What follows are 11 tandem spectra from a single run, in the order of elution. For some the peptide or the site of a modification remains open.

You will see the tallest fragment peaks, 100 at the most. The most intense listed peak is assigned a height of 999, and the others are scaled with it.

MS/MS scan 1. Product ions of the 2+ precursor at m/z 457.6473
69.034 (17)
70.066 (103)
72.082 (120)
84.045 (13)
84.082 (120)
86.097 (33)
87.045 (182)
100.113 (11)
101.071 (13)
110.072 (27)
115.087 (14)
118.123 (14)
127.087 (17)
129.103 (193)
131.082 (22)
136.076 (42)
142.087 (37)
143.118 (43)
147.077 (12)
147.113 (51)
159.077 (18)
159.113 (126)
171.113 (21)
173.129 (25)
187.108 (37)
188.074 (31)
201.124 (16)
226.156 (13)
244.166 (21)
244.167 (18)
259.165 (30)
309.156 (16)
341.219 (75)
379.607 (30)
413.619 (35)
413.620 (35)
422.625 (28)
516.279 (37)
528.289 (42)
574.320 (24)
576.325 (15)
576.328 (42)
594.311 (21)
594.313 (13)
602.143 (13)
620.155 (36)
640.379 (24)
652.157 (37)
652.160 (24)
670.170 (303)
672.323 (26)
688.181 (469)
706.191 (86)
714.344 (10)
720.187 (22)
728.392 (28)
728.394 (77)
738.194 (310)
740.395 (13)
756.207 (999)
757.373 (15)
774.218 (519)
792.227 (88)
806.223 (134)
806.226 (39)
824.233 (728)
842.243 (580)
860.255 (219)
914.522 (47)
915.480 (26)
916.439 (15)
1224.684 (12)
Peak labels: no ion series assigned
Hits: unassigned
Observed mass: 913.280 Da

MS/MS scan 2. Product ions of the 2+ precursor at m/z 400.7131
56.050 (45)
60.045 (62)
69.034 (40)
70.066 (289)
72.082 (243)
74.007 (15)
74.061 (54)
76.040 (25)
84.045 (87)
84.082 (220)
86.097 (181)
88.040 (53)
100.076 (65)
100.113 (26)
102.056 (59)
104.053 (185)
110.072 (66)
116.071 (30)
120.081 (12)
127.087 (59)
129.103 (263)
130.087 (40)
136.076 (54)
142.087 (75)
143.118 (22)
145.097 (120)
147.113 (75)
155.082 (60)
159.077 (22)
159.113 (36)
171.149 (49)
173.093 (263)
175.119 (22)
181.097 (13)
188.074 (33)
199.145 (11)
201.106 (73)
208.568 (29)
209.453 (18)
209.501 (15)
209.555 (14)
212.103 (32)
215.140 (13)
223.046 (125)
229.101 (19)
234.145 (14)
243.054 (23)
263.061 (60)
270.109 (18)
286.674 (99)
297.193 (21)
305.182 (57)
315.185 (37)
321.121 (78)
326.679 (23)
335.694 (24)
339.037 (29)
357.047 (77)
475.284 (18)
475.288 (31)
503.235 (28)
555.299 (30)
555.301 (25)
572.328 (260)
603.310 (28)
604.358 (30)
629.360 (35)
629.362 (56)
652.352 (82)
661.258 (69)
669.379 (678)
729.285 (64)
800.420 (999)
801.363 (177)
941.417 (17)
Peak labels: no ion series assigned
Hits: unknown
Observed mass: 799.412 Da

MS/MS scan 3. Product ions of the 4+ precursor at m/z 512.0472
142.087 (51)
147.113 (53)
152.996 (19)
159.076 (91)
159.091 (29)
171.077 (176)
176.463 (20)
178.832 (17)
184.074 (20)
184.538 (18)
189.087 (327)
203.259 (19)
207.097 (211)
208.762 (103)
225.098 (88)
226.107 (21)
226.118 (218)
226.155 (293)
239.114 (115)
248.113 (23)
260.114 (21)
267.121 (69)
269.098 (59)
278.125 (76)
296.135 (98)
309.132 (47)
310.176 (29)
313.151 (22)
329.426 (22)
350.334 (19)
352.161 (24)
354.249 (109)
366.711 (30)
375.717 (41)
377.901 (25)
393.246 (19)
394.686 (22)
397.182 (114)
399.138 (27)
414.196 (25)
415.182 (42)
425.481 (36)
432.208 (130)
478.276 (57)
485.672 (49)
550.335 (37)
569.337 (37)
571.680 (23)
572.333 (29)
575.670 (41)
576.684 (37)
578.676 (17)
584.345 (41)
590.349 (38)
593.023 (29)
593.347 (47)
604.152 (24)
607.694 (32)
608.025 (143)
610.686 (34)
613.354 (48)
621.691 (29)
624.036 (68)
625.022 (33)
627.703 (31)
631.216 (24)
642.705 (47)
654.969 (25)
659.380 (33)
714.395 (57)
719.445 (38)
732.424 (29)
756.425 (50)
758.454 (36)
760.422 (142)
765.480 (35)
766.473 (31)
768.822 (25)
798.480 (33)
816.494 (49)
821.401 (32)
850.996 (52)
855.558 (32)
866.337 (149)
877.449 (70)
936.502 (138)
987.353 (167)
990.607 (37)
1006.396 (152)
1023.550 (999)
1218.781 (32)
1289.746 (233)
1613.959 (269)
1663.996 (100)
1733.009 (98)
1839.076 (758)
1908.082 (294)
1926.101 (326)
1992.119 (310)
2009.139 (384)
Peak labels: y(2) +ST at 207.097; y(4) +PQ at 432.208; y(7) +PKV at 756.425; y(14)+++ at 550.335; b(2) +AS at 159.076; b(3) +H at 296.135; b(4) +T at 397.182; b(7)++ +PKK at 375.717; b(8) +W at 936.502; b(11) +PKK at 1289.746; b(14) +PKV at 1613.959; b(16) +PQ at 1839.076; b(17) +S at 1926.101; b(17)+++ at 642.705; y(2)-H2O at 189.087; y(4)-H2O at 414.196; y(4)-NH3 at 415.182; y(15)-NH3 at 1733.009; b(3)-H2O at 278.125; b(7)-H2O++ at 366.711; b(14)-H2O++ at 798.480; b(17)-H2O at 1908.082; internal PQS at 313.151; internal PKK at 354.249; internal PKKWPK at 765.480; imm W at 159.091
Hits:
1. ASHTPKKWPKKPKVPQST - 0.98
Modifications: none
Formula: C94H153N27O24
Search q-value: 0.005
Observed mass: 2044.160 Da

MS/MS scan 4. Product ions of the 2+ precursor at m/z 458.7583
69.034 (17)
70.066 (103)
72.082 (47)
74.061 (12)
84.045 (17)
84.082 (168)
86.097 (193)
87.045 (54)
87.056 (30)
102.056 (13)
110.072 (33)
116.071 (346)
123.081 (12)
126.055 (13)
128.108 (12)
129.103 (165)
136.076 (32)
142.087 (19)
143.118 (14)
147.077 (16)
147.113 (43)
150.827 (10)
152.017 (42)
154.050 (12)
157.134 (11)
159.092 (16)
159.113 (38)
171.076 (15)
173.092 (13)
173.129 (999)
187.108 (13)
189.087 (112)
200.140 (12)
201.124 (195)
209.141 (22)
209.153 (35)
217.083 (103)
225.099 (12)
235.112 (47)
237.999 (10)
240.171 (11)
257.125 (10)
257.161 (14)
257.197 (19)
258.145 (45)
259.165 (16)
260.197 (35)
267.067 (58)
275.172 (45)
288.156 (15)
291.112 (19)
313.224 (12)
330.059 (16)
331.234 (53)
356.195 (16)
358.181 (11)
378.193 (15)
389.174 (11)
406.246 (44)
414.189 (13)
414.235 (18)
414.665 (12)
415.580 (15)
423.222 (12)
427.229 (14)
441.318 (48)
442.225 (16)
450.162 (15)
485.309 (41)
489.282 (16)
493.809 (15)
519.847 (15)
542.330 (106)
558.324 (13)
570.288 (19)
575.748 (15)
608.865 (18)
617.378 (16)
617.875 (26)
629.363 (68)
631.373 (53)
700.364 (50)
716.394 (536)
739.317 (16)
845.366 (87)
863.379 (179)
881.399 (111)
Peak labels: y(1) +K at 147.113; y(2) +Q at 275.172; y(4) +PI at 485.309; y(5) +G at 542.330; y(6) +S at 629.363; y(7) +S at 716.394; b(2) +SI at 201.124; b(3) +S at 288.156; y(1)-H2O at 129.103; y(2)-H2O at 257.161; y(2)-NH3 at 258.145; a(2) at 173.129; imm P at 70.066; imm Q-NH3 at 84.045; imm K-NH3 at 84.082; imm L/I at 86.097
Hits:
1. SISSGPIQK - 0.98
Modifications: none
Formula: C39H69N11O14
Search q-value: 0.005
Observed mass: 915.502 Da

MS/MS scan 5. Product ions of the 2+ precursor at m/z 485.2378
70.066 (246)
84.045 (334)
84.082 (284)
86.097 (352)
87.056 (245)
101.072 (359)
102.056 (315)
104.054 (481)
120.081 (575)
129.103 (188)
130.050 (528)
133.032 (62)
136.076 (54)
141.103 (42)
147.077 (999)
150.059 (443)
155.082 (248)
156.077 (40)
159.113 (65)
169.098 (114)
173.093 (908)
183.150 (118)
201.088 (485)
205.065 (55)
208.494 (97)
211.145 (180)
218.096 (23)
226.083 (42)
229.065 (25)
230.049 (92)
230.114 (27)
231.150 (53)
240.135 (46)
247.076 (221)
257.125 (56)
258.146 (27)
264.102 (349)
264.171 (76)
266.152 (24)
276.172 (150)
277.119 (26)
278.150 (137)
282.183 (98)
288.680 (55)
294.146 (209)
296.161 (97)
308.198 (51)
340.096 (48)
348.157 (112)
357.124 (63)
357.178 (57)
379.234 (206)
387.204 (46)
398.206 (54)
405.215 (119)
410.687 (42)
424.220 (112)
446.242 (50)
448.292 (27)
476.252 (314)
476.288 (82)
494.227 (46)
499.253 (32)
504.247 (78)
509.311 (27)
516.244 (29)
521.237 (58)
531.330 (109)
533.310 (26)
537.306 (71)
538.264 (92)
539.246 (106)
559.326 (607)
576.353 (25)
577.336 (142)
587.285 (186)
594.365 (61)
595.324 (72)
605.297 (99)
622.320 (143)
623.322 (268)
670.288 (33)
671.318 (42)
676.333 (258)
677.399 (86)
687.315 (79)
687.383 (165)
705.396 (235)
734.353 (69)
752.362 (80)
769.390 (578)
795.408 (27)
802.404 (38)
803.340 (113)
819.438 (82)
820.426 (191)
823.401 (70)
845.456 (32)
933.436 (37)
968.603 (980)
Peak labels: y(1) +Q at 147.077; y(2) +F at 294.146; y(4) +EA at 494.227; y(5) +K at 622.320; y(6) +F at 769.390; b(2) +AE at 201.088; b(3) +F at 348.157; b(4) +K at 476.252; b(5) +E at 605.297; b(6) +A at 676.333; b(7) +F at 823.401; y(1)-NH3 at 130.050; y(2)-NH3 at 277.119; y(6)-NH3 at 752.362; b(4)-NH3++ at 230.114; b(5)-H2O at 587.285; a(2) at 173.093; a(7) at 795.408; internal EFK-H2O at 387.204; internal EFK at 405.215; imm E-H2O at 84.045; imm K-NH3 at 84.082; imm Q at 101.072; imm E at 102.056; imm F at 120.081
Hits:
1. AEFKEAFQ - 0.90
Modifications: none
Formula: C45H64N10O14
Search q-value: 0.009
Observed mass: 968.461 Da
Apparently also in the isolation window: LPAPPTQNM, charge 2, m/z 484.75; its peaks: y(1) at 150.059; b(2) at 211.145; y(2) at 264.102; b(3) at 282.183; b(4) at 379.234; b(5) at 476.288; b(6) at 577.336; y(6) at 687.315; b(7) at 705.396; b(8) at 819.438

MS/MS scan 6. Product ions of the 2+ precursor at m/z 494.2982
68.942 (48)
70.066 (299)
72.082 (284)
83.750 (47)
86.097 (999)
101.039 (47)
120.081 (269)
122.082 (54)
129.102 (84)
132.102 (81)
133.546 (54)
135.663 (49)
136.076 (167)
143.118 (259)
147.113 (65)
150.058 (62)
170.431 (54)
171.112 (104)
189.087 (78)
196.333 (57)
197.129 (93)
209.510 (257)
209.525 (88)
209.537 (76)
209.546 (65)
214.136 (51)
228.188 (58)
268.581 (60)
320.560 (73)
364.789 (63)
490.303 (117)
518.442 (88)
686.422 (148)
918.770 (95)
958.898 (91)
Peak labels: y(1) +K at 147.113; y(4) +PVF at 490.303; y(6) +PV at 686.422; b(2) +ST at 189.087; y(1)-H2O at 129.102; internal PV at 197.129; imm P at 70.066; imm V at 72.082; imm L/I at 86.097; imm F at 120.081
Hits:
1. STLPVPVFK - 0.75
Observed mass: 986.582 Da

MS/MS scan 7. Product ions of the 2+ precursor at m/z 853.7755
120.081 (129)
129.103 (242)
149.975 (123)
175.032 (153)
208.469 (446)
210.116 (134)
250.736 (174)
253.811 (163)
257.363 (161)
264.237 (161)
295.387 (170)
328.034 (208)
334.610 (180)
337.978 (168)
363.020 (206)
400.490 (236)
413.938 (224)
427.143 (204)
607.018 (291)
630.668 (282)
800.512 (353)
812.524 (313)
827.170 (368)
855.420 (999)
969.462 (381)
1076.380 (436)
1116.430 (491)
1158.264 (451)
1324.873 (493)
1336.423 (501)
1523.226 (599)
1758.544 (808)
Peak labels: no ion series assigned
Hits: not identified
Observed mass: 1705.536 Da

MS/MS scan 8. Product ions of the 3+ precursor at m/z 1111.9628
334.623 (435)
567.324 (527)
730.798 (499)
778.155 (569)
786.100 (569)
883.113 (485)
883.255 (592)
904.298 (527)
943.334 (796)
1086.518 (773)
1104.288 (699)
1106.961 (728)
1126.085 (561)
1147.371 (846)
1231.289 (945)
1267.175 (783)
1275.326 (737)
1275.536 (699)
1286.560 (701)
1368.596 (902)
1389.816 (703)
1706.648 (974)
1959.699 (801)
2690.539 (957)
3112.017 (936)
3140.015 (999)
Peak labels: no ion series assigned
Hits: not identified
Observed mass: 3332.867 Da

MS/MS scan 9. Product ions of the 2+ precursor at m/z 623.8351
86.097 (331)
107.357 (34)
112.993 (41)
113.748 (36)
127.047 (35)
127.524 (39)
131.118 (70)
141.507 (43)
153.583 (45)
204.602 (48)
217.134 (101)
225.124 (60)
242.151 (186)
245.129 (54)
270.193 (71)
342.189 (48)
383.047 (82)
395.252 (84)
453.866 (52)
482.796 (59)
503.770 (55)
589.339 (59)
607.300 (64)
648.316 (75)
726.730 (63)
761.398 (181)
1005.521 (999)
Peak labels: y(4) at 648.316; y(5) +I at 761.398; y(7) +PF at 1005.521; b(2) +LQ at 242.151; b(2)-NH3 at 225.124; internal PF-CO at 217.134; internal PF at 245.129; imm L/I at 86.097
Hits:
1. LQPFIYYRF - 0.85
Modifications: none
Formula: C64H87N13O13
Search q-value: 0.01
Observed mass: 1245.656 Da

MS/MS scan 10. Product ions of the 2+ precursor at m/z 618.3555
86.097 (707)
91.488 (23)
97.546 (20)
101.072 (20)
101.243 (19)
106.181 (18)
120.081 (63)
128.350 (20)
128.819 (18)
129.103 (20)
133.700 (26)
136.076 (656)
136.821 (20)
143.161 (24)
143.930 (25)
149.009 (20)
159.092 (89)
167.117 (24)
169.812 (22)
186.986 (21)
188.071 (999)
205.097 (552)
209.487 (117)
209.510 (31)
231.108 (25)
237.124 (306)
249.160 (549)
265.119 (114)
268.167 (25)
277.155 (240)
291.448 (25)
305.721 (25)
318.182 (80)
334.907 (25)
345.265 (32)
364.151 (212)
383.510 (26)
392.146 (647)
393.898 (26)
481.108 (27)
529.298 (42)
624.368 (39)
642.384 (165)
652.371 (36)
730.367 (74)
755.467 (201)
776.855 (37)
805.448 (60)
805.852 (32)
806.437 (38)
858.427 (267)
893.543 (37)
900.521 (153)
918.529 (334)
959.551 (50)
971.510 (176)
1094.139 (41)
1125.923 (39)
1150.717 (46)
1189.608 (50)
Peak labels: y(1) +W at 205.097; y(2) +I at 318.182; y(8) at 959.551; b(2) +LY at 277.155; b(7) at 805.448; b(8) +L at 918.529; b(8)-H2O at 900.521; a(2) at 249.160; imm L/I at 86.097; imm Y at 136.076; imm W at 159.092
Hits:
1. LYLDKATLIW - 0.70
Observed mass: 1234.696 Da

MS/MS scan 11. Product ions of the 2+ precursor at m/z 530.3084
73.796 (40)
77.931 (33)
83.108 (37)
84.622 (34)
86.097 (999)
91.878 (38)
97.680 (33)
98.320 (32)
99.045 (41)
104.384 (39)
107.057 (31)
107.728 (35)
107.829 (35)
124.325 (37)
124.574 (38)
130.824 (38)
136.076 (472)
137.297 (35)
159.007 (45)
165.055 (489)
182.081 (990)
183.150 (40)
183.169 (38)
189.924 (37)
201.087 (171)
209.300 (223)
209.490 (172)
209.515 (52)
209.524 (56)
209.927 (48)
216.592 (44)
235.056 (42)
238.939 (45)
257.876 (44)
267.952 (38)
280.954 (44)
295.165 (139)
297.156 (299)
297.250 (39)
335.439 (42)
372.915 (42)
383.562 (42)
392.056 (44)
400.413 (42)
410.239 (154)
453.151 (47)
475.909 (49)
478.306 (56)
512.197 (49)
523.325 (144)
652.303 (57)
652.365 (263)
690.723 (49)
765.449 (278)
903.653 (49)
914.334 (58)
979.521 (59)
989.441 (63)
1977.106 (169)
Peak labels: y(1) +Y at 182.081; y(2) +L at 295.165; b(4) at 410.239; b(5) +L at 523.325; b(7) +LE at 765.449; a(2) at 183.150; internal PAQ at 297.156; internal PAQLLE at 652.365; imm L/I at 86.097; imm Y at 136.076
Hits:
1. LPAQLLELY - 0.85
Modifications: none
Formula: C51H82N10O14
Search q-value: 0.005
Observed mass: 1058.602 Da

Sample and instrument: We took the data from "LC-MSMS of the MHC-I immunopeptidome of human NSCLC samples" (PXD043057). The sample originates from Homo sapiens. Sample details: material: lung tumor tissue; clinical group: non-small cell lung carcinoma; extract: MHC class I immunoprecipitation (W6/32), eluted peptides. Digestion enzyme: none used. Data were collected on orbitrap.